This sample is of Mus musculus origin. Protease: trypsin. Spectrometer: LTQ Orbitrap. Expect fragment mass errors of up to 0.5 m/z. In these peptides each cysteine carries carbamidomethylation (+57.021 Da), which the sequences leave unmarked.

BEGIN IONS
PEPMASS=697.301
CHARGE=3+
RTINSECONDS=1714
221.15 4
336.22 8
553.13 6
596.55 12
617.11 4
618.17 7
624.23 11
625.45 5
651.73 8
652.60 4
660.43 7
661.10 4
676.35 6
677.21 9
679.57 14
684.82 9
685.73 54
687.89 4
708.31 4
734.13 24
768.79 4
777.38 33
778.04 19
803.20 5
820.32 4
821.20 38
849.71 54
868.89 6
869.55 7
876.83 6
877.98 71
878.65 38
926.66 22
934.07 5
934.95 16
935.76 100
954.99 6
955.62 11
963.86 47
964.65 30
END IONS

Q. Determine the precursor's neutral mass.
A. 2088.881 Da, found by subtracting 1.00728 from the m/z and multiplying the difference by 3.

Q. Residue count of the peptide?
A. It contains 19 residues.

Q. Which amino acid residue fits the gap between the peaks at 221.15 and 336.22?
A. Measured gap 115.07 versus residue mass 115.03: a match to aspartate (D).

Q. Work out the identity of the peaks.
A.
221.15 → b2
336.22 → b3
596.55 → y10++
624.23 → b7
660.43 → y11++
708.31 → y5
734.13 → y12++
777.38 → y13++
821.20 → y14++ or b16++
849.71 → y15++
868.89 → y16-H2O++
877.98 → y16++
926.66 → y17-H2O++
935.76 → y17++
955.62 → b18++
963.86 → y18++

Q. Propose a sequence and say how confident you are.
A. YGDGGSSFQSTTGHCVHMR[+6.0201]
Assignment confidence: almost certain, 99%

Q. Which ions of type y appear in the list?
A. y5, y10, y11, y12, y13, y15, y16, y17 and y18.

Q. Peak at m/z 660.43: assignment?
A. m/z 660.43 is y11++: the last 11 residues (QSTTGHCVHMR), charge 2+.

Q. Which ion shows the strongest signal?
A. At m/z 935.76: y17++, corresponding to the last 17 residues (DGGSSFQSTTGHCVHMR), charge 2+.